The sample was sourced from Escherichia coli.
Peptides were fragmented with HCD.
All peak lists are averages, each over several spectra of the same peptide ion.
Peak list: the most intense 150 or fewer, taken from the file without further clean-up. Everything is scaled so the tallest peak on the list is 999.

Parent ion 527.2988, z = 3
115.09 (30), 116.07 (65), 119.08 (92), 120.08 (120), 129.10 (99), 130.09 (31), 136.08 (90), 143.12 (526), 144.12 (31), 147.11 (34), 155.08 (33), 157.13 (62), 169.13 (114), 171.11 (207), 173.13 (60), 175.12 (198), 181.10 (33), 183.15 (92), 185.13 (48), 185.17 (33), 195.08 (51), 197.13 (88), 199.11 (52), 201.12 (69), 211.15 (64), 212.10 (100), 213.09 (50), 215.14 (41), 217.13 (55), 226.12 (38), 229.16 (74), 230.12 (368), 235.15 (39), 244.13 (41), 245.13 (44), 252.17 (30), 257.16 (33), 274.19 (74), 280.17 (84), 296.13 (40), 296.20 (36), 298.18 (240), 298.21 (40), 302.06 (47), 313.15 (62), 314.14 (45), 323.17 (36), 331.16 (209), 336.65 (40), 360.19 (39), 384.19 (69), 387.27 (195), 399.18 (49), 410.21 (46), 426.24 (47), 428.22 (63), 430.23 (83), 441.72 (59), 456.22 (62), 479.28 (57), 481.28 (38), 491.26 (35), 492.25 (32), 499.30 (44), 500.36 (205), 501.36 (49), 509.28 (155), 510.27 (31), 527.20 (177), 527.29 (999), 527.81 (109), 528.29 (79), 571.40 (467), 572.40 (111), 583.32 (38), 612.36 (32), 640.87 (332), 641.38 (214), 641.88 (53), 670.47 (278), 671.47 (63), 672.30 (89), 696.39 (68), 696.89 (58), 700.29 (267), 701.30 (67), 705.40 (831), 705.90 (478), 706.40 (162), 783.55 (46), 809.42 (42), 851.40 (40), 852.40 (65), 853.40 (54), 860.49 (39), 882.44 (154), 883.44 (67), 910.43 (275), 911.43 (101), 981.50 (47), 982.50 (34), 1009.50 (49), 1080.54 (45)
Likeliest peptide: AVEGSSFPLVALLVR with a sodium ion in place of a proton (+21.982 Da) (unlocalised)
Assignment confidence: confident, 99%
Also possible: none found
Peak assignments:
y1	175.12
y2	274.19
y3	387.27
y4	500.36
y5	571.40
y6	670.47
y7	783.55
y13(2+)	705.40
b2	171.11
b7	700.29
b9	910.43
b10	1009.50
b11	1080.54
y2-17	257.16
y13-18(2+)	696.39
a2	143.12
a7	672.30
a9	882.44
a10	981.50
int(AL-28)	157.13
int(PL-28)	183.15
int(AL)	185.13
int(PL)	211.15
int(FP-28)	217.13
int(FP)	245.13
int(ALL)	298.21
imm F	120.08
a2+i	144.12
y4+i	501.36
y5+i	572.40
y6+i	671.47
y13-18(2+)+i	696.89
b7+i	701.30
y13(2+)+i	705.90
y13(2+)+2i	706.40
a9+i	883.44
b9+i	911.43
a10+i	982.50